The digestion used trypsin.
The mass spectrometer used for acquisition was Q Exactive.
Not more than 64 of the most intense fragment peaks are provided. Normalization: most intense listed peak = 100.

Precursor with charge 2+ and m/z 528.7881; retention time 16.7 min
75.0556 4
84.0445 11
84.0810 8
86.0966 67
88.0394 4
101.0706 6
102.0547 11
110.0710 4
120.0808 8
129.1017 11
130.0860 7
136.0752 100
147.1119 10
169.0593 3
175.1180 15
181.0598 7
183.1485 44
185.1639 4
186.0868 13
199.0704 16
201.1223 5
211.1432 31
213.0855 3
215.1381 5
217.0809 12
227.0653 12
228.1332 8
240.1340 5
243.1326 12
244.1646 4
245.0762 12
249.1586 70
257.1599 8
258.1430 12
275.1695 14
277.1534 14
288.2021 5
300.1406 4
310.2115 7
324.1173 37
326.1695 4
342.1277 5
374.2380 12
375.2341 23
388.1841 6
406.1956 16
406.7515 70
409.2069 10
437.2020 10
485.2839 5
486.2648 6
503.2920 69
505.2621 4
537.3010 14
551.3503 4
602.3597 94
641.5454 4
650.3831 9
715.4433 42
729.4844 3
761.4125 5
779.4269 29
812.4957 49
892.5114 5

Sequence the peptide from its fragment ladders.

For the precursor at m/z 528.7881 in charge state 2+, the neutral mass is 1055.562 Da.

For the y series, read from the C-terminus and start from water plus a proton (19.018):
y1 175.1180: +156.1002 = R
y2 288.2021: +113.0841 = L/I
y3 375.2341: +87.0320 = S
y4 503.2920: +128.0579 = Q
y5 602.3597: +99.0677 = V
y6 715.4433: +113.0836 = L/I
y7 812.4957: +97.0524 = P
From the end of the y ladder to the whole peptide (MH+): 244.07 = a gap that could be D + E, or M(+15.99) + P

b series, read from the N-terminus, beginning at a proton (1.007):
b2 245.0762: +244.0689 = a gap that could be D + E, or M(+15.99) + P
b3 342.1277: +97.0515 = P

From these steps alone: [244.0689 Da]PLVQSLR. Read L as L or I.

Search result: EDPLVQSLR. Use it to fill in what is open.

The gap of 244.0689 is ED, calculated 244.070.
Peptide mass: 1055.561 Da (calculated).

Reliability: almost certain
Marked peaks: 602.36 y5, 406.75 y7++, 503.29 y4, 86.10 immonium L/I, 812.50 y7, 183.15 int PL-CO, 715.44 y6, 324.12 b3-H2O, 211.14 int PL, 375.23 y3, 175.12 y1, 217.08 a2, 245.08 b2, 227.07 b2-H2O, 84.04 immonium E-H2O, 102.05 a1, 437.20 b4-H2O, 228.13 int VQ, 310.21 int PLV, 101.07 immonium Q, 486.26 y4-NH3, 485.28 y4-H2O, 201.12 int SL, 288.20 y2, 342.13 b3, 326.17 int DPL, 88.04 immonium D, 213.09 int DP